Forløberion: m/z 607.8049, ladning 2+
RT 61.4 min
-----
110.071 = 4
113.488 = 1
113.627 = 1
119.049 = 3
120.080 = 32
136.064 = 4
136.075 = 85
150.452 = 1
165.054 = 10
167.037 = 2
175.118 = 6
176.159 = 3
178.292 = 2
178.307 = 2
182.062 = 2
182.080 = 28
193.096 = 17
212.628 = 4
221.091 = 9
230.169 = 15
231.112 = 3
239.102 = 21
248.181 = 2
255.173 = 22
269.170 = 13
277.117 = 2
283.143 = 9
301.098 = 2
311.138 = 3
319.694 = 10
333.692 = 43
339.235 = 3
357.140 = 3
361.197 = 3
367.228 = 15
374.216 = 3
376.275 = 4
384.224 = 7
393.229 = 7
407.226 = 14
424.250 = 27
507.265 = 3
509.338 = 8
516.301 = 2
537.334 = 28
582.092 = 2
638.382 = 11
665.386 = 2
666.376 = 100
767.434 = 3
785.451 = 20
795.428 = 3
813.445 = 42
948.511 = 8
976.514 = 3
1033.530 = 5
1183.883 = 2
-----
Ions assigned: {"182.080": "y1", "239.102": "y2", "367.228": "b1", "424.250": "b2", "537.334": "b3", "666.376": "b4", "333.692": "b4++", "813.445": "b5", "407.226": "b5++", "976.514": "b6", "1033.530": "b7", "221.091": "y2-H2O", "795.428": "b5-H2O", "339.235": "a1", "509.338": "a3", "638.382": "a4", "785.451": "a5", "948.511": "a6", "277.117": "EF internal", "283.143": "FY-CO internal", "311.138": "FY internal", "110.071": "imm(H)", "120.080": "imm(F)", "136.075": "imm(Y)", "230.169": "whole tag"}
Interpretation: (+229.16)-HGLEFYGY
Confidence in the match: 99%
Modified residues: a TMT 6/10/11-plex tag on the N-terminus; Molecular formula: C56[13C]4H80N11[15N]O15; Theoretical neutral mass: 1213.5971 Da; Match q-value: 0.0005; Measured neutral mass: 1213.595 Da; Order not fixed by the main ion series: none

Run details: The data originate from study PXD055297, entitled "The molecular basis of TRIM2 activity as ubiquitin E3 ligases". Species in the dataset: Homo sapiens and Mus musculus. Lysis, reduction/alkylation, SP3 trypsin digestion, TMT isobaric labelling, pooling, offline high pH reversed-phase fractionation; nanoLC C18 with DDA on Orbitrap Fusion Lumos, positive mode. The sample: method: TMT isobaric labelling, high pH reversed-phase fractionation, nanoLC-MS/MS DDA; fraction: fraction 10. The digesting enzyme was trypsin. MS2 fragmentation method: HCD.